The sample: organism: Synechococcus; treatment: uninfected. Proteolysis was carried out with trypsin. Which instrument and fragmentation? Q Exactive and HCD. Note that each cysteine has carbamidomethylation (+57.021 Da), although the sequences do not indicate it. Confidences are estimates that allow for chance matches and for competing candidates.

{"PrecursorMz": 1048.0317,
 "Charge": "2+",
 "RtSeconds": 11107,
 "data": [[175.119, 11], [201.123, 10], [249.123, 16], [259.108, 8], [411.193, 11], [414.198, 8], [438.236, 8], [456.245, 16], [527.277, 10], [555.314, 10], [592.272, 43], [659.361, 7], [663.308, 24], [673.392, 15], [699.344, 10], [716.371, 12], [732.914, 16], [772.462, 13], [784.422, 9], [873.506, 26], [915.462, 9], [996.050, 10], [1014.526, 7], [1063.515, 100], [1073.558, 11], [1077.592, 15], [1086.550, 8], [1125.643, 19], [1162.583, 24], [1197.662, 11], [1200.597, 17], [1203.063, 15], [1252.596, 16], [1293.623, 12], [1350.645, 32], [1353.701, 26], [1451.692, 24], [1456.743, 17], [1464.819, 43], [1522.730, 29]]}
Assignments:
- 175.119: y1
- 201.123: b2
- 456.245: b5-18
- 555.314: b6-18
- 784.422: b9-18
- 915.462: b10-18
- 1014.526: b11-18
- 1063.515: y10
- 1162.583: y11
- 1293.623: y12
- 1350.645: y13
- 1451.692: y14
- 1522.730: y15
Candidate: SLVSSVATGMVPSGWSATTTR (prob. 90%)
Monoisotopic mass: 2094.0416 Da
Precursor mass error: +3.5 ppm
Intensity explained: 40%
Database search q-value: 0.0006
Neutral mass: 2094.049 Da
Specificity: one end was not made by the enzyme
Order not fixed by the main ion series: S1-L2, V3-V6, P12-T20